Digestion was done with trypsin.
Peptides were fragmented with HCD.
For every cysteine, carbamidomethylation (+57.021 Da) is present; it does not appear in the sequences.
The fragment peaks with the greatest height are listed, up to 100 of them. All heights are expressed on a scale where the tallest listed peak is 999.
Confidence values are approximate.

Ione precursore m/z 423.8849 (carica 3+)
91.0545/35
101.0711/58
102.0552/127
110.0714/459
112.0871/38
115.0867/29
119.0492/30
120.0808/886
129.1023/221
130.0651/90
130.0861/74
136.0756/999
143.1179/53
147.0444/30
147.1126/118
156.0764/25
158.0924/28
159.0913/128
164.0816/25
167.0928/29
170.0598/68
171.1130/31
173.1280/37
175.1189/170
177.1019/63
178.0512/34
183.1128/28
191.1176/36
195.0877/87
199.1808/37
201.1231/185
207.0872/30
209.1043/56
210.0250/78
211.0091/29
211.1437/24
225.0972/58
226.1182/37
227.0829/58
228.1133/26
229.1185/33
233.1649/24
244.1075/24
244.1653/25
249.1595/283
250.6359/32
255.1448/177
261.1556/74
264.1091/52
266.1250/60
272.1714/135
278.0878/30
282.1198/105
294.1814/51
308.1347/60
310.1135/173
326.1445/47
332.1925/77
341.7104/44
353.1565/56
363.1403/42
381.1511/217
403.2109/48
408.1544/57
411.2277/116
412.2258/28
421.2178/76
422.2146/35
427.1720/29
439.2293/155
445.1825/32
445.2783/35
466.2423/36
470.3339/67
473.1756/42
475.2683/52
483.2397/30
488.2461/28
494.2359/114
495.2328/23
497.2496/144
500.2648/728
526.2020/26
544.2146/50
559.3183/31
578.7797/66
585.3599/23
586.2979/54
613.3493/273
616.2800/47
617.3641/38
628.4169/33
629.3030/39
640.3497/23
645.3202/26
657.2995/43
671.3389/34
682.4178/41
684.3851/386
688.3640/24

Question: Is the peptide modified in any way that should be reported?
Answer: Yes, the peptide carries deamidation on N3.

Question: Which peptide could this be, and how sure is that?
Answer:
- LYN(+0.98)GHALPMPR (secure, 99%)

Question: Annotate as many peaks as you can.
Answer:
- 110.07: immonium H
- 112.09: immonium R-17
- 136.08: immonium Y
- 158.09: y1-17
- 167.09: int(GH-28)
- 175.12: y1
- 195.09: int(GH)
- 209.10: int(HA)
- 211.14: int(LP)
- 249.16: a2
- 250.64: y4^2
- 255.14: y2-17
- 266.13: int(GHA)
- 272.17: y2
- 310.11: int(N(+0.98)GH)
- 381.15: int(N(+0.98)GHA)
- 403.21: y3
- 411.23: y7^2
- 473.18: int(YN(+0.98)GH)
- 483.24: y4-17
- 497.25: y9^2
- 500.26: y4
- 578.78: y10^2
- 613.35: y5
- 629.30: a6
- 657.30: b6
- 684.39: y6

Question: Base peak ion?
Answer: The ion immonium Y gives the peak at m/z 136.0756; it corresponds to the immonium ion of tyrosine.

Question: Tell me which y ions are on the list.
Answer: y1, y2, y3, y4, y5, y6, y7, y9 and y10.

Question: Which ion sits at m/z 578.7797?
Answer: The identity of the m/z 578.7797 peak is y10^2: the last 10 residues (YNGHALPMPR), charge 2+.

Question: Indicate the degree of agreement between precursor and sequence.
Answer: The calculated m/z comes out at 423.8851, for an error of -0.6 ppm.